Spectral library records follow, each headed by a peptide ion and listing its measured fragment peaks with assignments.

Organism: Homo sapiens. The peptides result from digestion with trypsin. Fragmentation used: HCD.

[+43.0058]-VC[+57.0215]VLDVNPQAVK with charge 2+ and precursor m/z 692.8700
110.941 = 4%
115.087 = 13% [a1+]
120.082 = 11%
129.103 = 8% [y1-H2O+]
130.087 = 14% [y1-NH3+]
133.043 = 84% [immonium C(cam)]
133.051 = 6%
136.076 = 11%
143.082 = 12% [b1+]
143.924 = 5%
147.113 = 17% [y1+]
157.134 = 11%
169.098 = 8%
175.087 = 5%
212.104 = 26% [internal NP]
215.086 = 7%
215.140 = 6%
226.120 = 9% [internal PQ]
232.113 = 56% [internal C[+57.0215]V-CO]
260.106 = 46% [internal C[+57.0215]V]
283.178 = 10%
297.156 = 10% [internal PQA]
303.113 = 100% [b2+]
311.173 = 56% [internal VNP]
317.214 = 9% [y3+]
402.183 = 47% [b3+]
419.324 = 7%
488.218 = 8% [internal C[+57.0215]VLD]
510.115 = 8%
542.328 = 64% [y5+]
585.988 = 8%
589.258 = 10%
656.372 = 36% [y6+]
684.409 = 9%
755.445 = 32% [y7+]
756.437 = 9%
766.398 = 15%
870.462 = 70% [y8+]
871.477 = 13%
942.753 = 8%
983.559 = 85% [y9+]
1082.608 = 10% [y10+]
Est. probability: 99%

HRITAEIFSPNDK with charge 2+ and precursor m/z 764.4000
110.072 = 21% [immonium H]
120.081 = 13% [immonium F]
129.102 = 18% [y1-H2O+]
130.086 = 12% [y1-NH3+]
136.075 = 9%
137.116 = 5%
147.113 = 21% [y1+]
157.097 = 2% [internal SP-CO]
175.119 = 10%
184.108 = 5% [internal PN-CO]
185.092 = 3% [internal SP]
185.127 = 3%
212.103 = 14% [internal PN]
226.118 = 5%
244.128 = 2% [y2-H2O+]
249.097 = 2%
262.139 = 35% [y2+]
277.141 = 13% [b2-NH3+]
294.167 = 12% [b2+]
300.118 = 2%
303.276 = 6%
310.102 = 2%
327.129 = 33% [internal PND]
341.146 = 2%
345.140 = 6%
348.206 = 2%
354.692 = 7% [b6++]
359.155 = 10% [y3-NH3+]
376.182 = 13% [y3+]
387.150 = 2%
407.251 = 2% [b3+]
411.234 = 13% [b7++]
414.162 = 13% [internal SPND]
420.189 = 2%
438.198 = 7%
455.223 = 12% [y4-H2O+]
456.208 = 21% [y4-NH3+]
473.235 = 100% [y4+]
476.243 = 6%
477.250 = 10%
484.768 = 7% [b8++]
487.254 = 10%
519.279 = 8% [b9-H2O++]
528.285 = 7% [b9++]
542.257 = 7% [y5-H2O+]
543.240 = 2% [y5-NH3+]
560.267 = 36% [y5+]
576.814 = 3% [b10++]
579.334 = 6% [b5+]
612.270 = 3%
670.859 = 2%
675.752 = 2%
676.256 = 3%
680.383 = 6% [a6+]
682.337 = 2% [b12-H2O++]
688.342 = 2%
691.347 = 22% [b12++]
700.346 = 2%
707.335 = 15% [y6+]
708.379 = 47% [b6+]
712.315 = 2%
712.376 = 3%
720.330 = 5%
721.346 = 2%
742.383 = 2%
746.344 = 6%
747.324 = 2%
747.390 = 2%
755.394 = 16% [p-H2O++]
755.890 = 24% [p-NH3++]
758.373 = 2%
793.466 = 10% [a7+]
804.435 = 2% [b7-NH3+]
808.854 = 2%
820.417 = 6% [y7+]
821.462 = 35% [b7+]
835.433 = 2%
871.892 = 5%
900.396 = 3%
940.532 = 30% [a8+]
951.508 = 3% [b8-NH3+]
968.529 = 51% [b8+]
1009.552 = 3%
1010.547 = 6%
1011.563 = 6%
1020.517 = 6%
1025.552 = 10%
1027.447 = 2%
1027.566 = 40% [a9+]
1037.550 = 64% [b9-H2O+]
1039.536 = 2%
1055.562 = 59% [b9+]
1121.545 = 3% [y10+]
1169.640 = 2%
1234.632 = 9% [y11+]
1238.657 = 3% [a11+]
1266.655 = 12% [b11+]
1364.635 = 2%
1381.680 = 22% [b12+]
1399.694 = 2%
Est. probability: 99%